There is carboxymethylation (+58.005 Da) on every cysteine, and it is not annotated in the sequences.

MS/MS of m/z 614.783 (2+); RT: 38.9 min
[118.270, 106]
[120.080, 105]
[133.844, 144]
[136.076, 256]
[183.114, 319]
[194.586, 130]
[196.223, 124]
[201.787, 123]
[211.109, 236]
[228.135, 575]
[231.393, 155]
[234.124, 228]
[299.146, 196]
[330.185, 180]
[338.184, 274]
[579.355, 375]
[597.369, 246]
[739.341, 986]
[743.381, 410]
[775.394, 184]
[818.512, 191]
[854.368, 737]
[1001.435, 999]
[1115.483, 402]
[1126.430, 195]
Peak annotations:
m/z 338.184: y2
m/z 739.341: y6
m/z 854.368: y7
m/z 1001.435: y8
m/z 1115.483: y9
m/z 228.135: b2
m/z 211.109: b2-NH3
m/z 120.080: Imm-F
m/z 136.076: Imm-Y
Candidates:
1. LNFDSNAEYR: 99%
Formula: C53H77N15O19
Calculated monoisotopic mass: 1227.5520 Da
Backbone bonds with an ion: 5 of 9
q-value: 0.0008
Residues the ladder does not order: S5-E8, Y9-R10

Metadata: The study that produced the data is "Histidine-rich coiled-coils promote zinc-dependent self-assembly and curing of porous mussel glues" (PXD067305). In terms of species, the sample is from Mytilus edulis. Digestion was done with trypsin. Which instrument? Orbitrap Fusion.